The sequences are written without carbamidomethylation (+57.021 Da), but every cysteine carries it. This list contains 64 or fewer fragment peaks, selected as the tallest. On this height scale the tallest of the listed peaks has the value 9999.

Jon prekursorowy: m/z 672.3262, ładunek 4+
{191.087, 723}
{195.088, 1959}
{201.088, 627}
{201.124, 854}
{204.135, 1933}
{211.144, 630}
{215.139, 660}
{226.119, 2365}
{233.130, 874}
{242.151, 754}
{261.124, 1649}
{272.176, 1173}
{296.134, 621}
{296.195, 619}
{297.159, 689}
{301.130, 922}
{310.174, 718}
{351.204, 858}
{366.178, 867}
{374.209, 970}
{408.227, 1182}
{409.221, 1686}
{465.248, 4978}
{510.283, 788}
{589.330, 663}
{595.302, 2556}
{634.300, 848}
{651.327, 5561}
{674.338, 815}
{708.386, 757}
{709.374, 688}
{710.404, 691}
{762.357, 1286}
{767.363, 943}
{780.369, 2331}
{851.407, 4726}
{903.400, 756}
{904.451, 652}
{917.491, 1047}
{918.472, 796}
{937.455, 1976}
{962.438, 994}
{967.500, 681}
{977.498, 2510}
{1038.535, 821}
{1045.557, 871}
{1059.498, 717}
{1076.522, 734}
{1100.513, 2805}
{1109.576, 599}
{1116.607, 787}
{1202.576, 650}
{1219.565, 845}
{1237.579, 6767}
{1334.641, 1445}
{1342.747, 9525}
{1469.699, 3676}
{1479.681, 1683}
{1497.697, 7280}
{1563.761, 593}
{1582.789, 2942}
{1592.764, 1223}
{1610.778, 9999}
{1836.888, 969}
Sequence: HGTIWINDYHPYLPQAEWGGFGK 0.99
Mods: none; Theoretical neutral mass: 2685.2765 Da; Mass error: -0.3 ppm; Matched intensity: 73%; Cleavages seen: 18 of 22; Source protein: Betaine aldehyde dehydrogenase (gbsA2, A0ABY3Z0N0); Location: 445-467; Neutral mass: 2685.276 Da; Stretches of unproven order: H1-G2, N7-D8, P14-Q15, G22-K23
Peak annotations: 1610.778 b13+ | 1497.697 b12+ | 1237.579 b10+ | 651.327 y6+ | 465.248 y5+ | 851.407 y8+ | 1469.699 a12+ | 1582.789 a13+ | 1100.513 b9+ | 595.302 b5+ | 226.119 int(PQ) | 780.369 y7+ | 937.455 b8+ | 195.088 b2+ | 204.135 y2+ | 409.221 b4+ | 1479.681 b12-H2O+ | 261.124 int(PY) | 1334.641 b11+ | 762.357 y7-H2O+ | 1592.764 b13-H2O+ | 408.227 y4+ | 962.438 y9-NH3+ | 374.209 int(PYL) | 301.130 int(YH) | 233.130 y5++ | 351.204 y3+ | 634.300 y6-NH3+ | 1219.565 b10-H2O+ | 708.386 b6+ | 1076.522 y10+ | 1059.498 y10-NH3+ | 297.159 int(PQA) | 215.139 int(TI) | 211.144 int(LP) | 201.088 int(AE) | 296.134 b3+

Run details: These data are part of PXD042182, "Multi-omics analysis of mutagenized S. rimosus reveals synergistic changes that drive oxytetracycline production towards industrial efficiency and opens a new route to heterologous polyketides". Source organism: Streptomyces rimosus subsp. rimosus. The proteins underwent trypsin digestion. The instrument was Q Exactive HF. Processing: isotope clusters collapsed and converted to charge 1; other peaks left as measured.